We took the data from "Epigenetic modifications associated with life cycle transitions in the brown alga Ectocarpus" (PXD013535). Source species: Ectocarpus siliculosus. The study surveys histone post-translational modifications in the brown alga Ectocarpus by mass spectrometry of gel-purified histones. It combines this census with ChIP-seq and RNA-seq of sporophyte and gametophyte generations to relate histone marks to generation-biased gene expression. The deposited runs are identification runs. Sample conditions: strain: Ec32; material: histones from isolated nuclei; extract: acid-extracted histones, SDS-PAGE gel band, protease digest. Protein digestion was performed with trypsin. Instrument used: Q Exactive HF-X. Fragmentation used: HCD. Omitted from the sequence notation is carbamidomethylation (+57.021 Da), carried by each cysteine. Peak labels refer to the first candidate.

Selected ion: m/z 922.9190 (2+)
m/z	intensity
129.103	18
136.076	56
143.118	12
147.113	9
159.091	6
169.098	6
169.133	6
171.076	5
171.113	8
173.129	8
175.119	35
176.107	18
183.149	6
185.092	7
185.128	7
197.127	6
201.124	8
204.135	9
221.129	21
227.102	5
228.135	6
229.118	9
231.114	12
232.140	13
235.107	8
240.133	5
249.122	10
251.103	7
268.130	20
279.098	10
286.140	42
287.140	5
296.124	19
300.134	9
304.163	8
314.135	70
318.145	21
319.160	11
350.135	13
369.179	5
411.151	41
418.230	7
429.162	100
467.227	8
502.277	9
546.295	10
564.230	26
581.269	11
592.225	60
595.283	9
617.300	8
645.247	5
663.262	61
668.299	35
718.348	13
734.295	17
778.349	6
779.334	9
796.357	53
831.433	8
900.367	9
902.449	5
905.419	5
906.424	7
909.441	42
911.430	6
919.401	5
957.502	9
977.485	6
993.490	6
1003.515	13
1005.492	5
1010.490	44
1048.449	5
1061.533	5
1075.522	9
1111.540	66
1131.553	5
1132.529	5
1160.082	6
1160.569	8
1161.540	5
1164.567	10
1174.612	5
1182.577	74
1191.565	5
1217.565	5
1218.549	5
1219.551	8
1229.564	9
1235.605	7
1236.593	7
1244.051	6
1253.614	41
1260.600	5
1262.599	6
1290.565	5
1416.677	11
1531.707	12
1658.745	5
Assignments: y1 +R (175.119) | y2 +E (304.163) | y3 +Y (467.227) | y4 +N (581.269) | y5 +S (668.299) | y6 +Q (796.357) | y7 +I (909.441) | y8 +T (1010.490) | y9 +T (1111.540) | y10 +A (1182.577) | y11 +A (1253.614) | y12 +Y (1416.677) | y13 +D (1531.707) | b3 +(+27.99)-DGI (314.135) | b4 +D (429.162) | b5 +Y (592.225) | b6 +A (663.262) | b7 +A (734.295) | y6-H2O (778.349) | y6-NH3 (779.334) | y10-H2O (1164.567) | y11-H2O (1235.605) | y11-NH3 (1236.593) | b3-H2O (296.124) | b4-H2O (411.151) | b6-H2O (645.247) | a3 (286.140) | a5 (564.230) | int. GI-CO (143.118) | int. GI (171.113) | int. ID-CO (201.124) | int. ID (229.118) | int. YA (235.107) | int. DY-CO (251.103) | int. DY (279.098) | int. DYA (350.135) | Imm-Y (136.076)
Best hit: (+27.99)-DGIDYAATTIQSNYER
Estimated probability: 0.85
Mods: formylation on the N-terminus
Chemical formula: C78H117N21O31
Monoisotopic mass: 1843.8224 Da
Mass error: +0.5 ppm
Share of listed intensity explained: 68%
Bonds covered: 13 of 15
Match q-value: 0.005
Source protein: Manganese stabilising protein (PsbO, D8LG03)
Protein's organism: Ectocarpus siliculosus
Observed mass: 1843.823 Da
Order not fixed by the main ion series: D1-I3